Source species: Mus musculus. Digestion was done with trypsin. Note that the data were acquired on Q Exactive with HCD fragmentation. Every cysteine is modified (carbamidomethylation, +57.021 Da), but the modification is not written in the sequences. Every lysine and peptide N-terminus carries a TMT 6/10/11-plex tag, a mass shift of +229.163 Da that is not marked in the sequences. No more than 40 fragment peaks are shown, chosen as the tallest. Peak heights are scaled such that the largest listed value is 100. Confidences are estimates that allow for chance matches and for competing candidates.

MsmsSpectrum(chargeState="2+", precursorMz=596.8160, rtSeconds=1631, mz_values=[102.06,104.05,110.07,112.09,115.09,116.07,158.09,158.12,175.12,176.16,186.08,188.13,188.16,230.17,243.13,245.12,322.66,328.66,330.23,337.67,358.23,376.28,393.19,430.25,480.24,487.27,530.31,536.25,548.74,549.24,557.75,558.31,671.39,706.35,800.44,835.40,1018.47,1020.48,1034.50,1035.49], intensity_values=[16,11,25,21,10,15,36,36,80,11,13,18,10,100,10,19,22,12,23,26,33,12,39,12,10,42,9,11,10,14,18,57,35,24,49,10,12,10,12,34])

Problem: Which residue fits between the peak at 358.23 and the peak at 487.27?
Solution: The separation is 129.04, consistent with glutamate (E) at residue mass 129.04.

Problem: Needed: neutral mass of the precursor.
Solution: Using (m/z − 1.00728) × 2, the mass is 1191.617 Da.

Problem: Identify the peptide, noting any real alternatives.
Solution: QEALEMSR, probability 0.99

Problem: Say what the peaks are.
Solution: [(102.06, "imm E"), (104.05, "imm M"), (112.09, "imm R-NH3"), (158.09, "y(1)-NH3"), (175.12, "y(1)"), (230.17, "intact tag"), (243.13, "internal-LE"), (245.12, "y(2)-NH3"), (330.23, "a(1)"), (358.23, "b(1)"), (393.19, "y(3)"), (487.27, "b(2)"), (530.31, "a(3)"), (558.31, "b(3)"), (671.39, "b(4)"), (706.35, "y(6)"), (800.44, "b(5)"), (835.40, "y(7)")]